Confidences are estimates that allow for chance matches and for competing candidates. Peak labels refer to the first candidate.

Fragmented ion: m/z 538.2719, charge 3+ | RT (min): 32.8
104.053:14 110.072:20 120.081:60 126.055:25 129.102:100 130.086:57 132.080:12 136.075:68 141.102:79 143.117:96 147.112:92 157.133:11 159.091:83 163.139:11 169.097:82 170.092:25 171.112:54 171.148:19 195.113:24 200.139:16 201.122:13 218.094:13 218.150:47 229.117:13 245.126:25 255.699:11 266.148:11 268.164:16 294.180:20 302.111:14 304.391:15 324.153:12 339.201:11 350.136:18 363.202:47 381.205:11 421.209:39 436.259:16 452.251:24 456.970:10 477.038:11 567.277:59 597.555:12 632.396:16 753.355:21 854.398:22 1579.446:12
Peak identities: 129.102 is y1-H2O, 130.086 is y1-NH3, 136.075 is Imm-Y, 141.102 is AP-CO internal, 143.117 is a2, 147.112 is y1, 159.091 is Imm-W, 169.097 is AP internal, 171.112 is b2, 195.113 is PP internal, 200.139 is y2-H2O, 201.122 is y2-NH3, 218.150 is y2, 266.148 is PAP internal, 268.164 is b3, 302.111 is WD internal, 324.153 is PPE internal, 339.201 is b4, 350.136 is DAY internal, 363.202 is y3-H2O, 421.209 is PPPE internal, 436.259 is b5, 452.251 is y4, 567.277 is y5, 753.355 is y6, 854.398 is y7
Possible sequences:
#1 VAPAPPPETWDAYAK, 0.99
Modifications: none
Formula: C76H109N17O22
Mass error: +0.3 ppm
Matched intensity: 75%
Bond coverage: 10 of 14
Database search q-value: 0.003
Precursor neutral mass: 1611.794 Da
Peptide ends: one end was not made by the enzyme

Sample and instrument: Source species: Prorocentrum donghaiense. Metaproteomic comparison of field-collected cells of the bloom-forming marine dinoflagellate Prorocentrum donghaiense at non-bloom, mid-bloom and late-bloom stages, asking how high biomass growth is sustained under low CO2 and inorganic nutrients. The deposited runs appear to be high-pH fractions of peptide samples. Sample conditions: material: cells (field phytoplankton); setting: coastal sea, dinoflagellate bloom area; extract: tryptic peptides, high-pH reversed-phase fraction. The digest was prepared with trypsin. MS instrument: Q Exactive HF | fragmentation: HCD.